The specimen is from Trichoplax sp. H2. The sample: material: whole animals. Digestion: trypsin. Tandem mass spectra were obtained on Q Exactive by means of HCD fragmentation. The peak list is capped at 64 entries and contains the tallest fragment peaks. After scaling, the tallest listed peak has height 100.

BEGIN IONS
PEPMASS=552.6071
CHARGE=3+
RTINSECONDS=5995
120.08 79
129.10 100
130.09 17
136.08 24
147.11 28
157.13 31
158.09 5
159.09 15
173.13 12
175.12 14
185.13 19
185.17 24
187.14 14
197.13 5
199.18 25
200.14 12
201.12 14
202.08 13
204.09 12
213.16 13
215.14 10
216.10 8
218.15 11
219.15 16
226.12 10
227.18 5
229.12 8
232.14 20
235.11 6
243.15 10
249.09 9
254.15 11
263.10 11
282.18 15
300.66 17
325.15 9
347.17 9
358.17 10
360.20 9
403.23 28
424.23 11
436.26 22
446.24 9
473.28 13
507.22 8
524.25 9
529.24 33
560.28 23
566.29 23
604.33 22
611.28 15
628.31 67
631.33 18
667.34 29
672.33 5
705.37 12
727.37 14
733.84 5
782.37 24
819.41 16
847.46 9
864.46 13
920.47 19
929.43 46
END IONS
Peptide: NKDGNVVFDTYGQAK
Confidence in the match: near certain
Calculated monoisotopic mass: 1654.7951 Da
Precursor mass error: +2.6 ppm
Backbone bonds with an ion: 11 of 14
Precursor neutral mass: 1654.799 Da
Labelled peaks: 120.08 -> imm. F | 129.10 -> y1-H2O | 130.09 -> y1-NH3 | 136.08 -> imm. Y | 147.11 -> y1 | 200.14 -> y2-H2O | 201.12 -> y2-NH3 | 218.15 -> y2 | 226.12 -> b2-NH3 | 235.11 -> FD-CO internal | 243.15 -> b2 | 263.10 -> FD internal | 358.17 -> b3 | 403.23 -> y4 | 529.24 -> b5 | 566.29 -> y5 | 611.28 -> b6-NH3 | 628.31 -> b6 | 667.34 -> y6 | 727.37 -> b7 | 782.37 -> y7 | 929.43 -> y8